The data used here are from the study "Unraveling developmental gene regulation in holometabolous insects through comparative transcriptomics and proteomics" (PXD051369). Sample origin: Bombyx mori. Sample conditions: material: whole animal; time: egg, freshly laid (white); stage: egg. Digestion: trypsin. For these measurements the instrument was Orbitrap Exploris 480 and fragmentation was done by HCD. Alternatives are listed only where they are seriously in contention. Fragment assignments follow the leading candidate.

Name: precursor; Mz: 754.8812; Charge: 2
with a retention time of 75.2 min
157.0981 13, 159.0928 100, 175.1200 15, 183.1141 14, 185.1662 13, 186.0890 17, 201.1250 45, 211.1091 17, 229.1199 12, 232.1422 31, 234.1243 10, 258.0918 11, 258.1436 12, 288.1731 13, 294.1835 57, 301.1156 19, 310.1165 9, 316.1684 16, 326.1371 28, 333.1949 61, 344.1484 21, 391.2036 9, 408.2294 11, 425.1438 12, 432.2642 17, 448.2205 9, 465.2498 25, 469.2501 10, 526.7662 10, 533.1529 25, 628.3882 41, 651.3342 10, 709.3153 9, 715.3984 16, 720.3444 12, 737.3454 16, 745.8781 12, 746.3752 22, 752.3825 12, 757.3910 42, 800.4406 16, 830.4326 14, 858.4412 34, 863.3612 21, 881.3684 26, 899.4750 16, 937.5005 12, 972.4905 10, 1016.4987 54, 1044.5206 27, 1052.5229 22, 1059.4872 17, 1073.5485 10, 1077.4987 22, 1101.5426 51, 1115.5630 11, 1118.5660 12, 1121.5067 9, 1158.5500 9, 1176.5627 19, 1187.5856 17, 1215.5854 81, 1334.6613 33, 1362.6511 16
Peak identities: 157.10: b2+; 159.09: immonium W; 183.11: int(VT-H2O); 201.13: int(VT); 258.14: b3+; 294.18: y2+; 391.20: y3-NH3+; 408.23: y3+; 448.22: y4-NH3+; 465.25: y4+; 651.33: y5+; 745.88: precursor-H2O++; 746.38: precursor-NH3++; 752.38: y6+; 757.39: b7+; 858.44: b8+; 1044.52: b9+; 1073.55: a10+; 1101.54: b10+; 1121.51: y9-NH3+; 1187.59: a11+; 1215.59: b11+; 1334.66: y11-H2O+; 1362.65: b12+
Peptide candidates:
* GVTLRDDTWGNFK (99%)
PTMs: none
Elemental formula: C67H101N19O21
Explained intensity: 48%
Order taken from the database: G1-V2, L4-D7